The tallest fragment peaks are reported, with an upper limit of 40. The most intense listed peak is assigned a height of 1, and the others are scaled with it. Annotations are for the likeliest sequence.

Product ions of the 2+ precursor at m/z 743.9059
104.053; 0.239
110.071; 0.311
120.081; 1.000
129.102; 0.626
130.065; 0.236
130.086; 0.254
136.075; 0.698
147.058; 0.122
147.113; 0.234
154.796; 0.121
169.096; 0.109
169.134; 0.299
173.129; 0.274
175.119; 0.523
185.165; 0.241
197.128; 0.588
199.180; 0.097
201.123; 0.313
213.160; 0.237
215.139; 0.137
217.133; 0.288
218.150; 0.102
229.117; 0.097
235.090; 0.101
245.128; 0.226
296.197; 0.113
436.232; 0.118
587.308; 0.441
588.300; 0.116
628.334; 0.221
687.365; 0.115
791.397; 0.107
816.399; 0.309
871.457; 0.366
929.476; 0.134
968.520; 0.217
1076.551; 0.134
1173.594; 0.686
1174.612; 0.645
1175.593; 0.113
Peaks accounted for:
175.119  y1 +R
687.365  y5
816.399  y6 +E
929.476  y7 +L
1076.551  y8 +F
1173.594  y9 +P
587.308  y9^2
215.139  b2 +IT
628.334  y10-NH3^2
197.128  b2-H2O
296.197  b3-H2O
120.081  F immonium
Top hit: ITVPFLEQC(pam)PIR (99%)
Molecular formula: C68H111N17O18S
Monoisotopic mass: 1485.8014 Da
Mass error: -2.8 ppm
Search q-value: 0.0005
Species: Homo sapiens
Order not fixed by the main ion series: I1-T2, Q8-I11

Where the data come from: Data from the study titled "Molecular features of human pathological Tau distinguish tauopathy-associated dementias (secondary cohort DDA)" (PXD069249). The analysed material came from Homo sapiens. Pathological Tau was isolated from post-mortem brain tissue of people with different tauopathies to find disease-specific molecular features. This subset compares progressive supranuclear palsy, corticobasal degeneration and Pick's disease in one brain region (Brodmann area 39). Conditions of this sample: material: brain tissue, Brodmann area 39; extract: sarkosyl-insoluble fraction; clinical group: progressive supranuclear palsy. The enzyme used for digestion was trypsin. Instrument and fragmentation method: Q Exactive HF, HCD.